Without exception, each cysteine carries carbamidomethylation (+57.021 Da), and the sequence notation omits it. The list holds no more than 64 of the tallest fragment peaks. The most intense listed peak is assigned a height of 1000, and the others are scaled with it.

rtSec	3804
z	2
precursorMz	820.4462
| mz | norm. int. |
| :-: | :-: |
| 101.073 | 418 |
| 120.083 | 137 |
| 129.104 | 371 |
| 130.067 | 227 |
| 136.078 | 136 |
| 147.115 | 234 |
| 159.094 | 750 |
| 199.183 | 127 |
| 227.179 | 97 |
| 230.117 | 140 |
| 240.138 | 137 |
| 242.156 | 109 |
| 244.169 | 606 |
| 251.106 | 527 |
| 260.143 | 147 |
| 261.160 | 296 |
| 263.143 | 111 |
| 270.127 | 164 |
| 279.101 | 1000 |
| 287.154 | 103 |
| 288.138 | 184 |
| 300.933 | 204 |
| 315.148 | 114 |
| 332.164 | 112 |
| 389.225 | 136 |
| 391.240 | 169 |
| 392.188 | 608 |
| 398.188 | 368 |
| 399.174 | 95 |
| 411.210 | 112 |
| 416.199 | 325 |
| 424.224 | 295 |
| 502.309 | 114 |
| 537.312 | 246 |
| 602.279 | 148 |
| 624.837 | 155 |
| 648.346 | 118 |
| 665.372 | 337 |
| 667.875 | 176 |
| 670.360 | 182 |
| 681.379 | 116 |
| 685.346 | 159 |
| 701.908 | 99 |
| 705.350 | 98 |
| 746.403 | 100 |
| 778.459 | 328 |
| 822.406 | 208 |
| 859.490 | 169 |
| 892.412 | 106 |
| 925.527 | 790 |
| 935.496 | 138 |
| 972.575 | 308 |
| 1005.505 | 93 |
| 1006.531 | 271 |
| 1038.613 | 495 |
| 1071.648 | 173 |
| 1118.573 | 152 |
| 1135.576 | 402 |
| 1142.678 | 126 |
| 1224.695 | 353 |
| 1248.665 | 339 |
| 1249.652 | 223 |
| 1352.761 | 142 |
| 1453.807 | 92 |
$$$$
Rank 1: WTQWIFIQLYNK, 99%
Calculated monoisotopic mass: 1638.8558 Da | Error: +13.4 ppm | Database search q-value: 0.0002 | From protein: Leucine--tRNA ligase (leuS, A0A2X0SDT2) | Residues: 134-145 | Observed mass: 1638.878 Da
What each peak is: 147.115 is y(1), 261.160 is y(2), 424.224 is y(3), 537.312 is y(4), 665.372 is y(5), 778.459 is y(6), 925.527 is y(7), 1038.613 is y(8), 1224.695 is y(9), 1352.761 is y(10), 1453.807 is y(11), 288.138 is b(2), 416.199 is b(3), 602.279 is b(4), 129.104 is y(1)-H2O, 648.346 is y(5)-NH3, 270.127 is b(2)-H2O, 398.188 is b(3)-H2O, 399.174 is b(3)-NH3, 260.143 is a(2), 389.225 is internal FIQ, 502.309 is internal IFIQ, 101.073 is imm. Q, 120.083 is imm. F, 136.078 is imm. Y, 159.094 is imm. W
Probable second peptide in the scan: DYIIEAIHYMFPK, charge 2, m/z 820.42; its peaks: 244.169 is y(2), 279.101 is b(2), 391.240 is y(3), 392.188 is b(3), 685.346 is y(5), 822.406 is y(6), 935.496 is y(7), 1006.531 is y(8), 1118.573 is b(9), 1135.576 is y(9), 1248.665 is y(10)

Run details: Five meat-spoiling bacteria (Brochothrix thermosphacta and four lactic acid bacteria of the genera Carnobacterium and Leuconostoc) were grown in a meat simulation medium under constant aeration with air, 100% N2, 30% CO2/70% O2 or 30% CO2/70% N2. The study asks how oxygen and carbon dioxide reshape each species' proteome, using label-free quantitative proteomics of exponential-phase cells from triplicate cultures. Sample details: material: bacterial cells; medium: meat simulation medium; time: exponential growth phase. Proteins were cut into peptides with trypsin. Note that the data were acquired on Q Exactive HF-X with HCD fragmentation.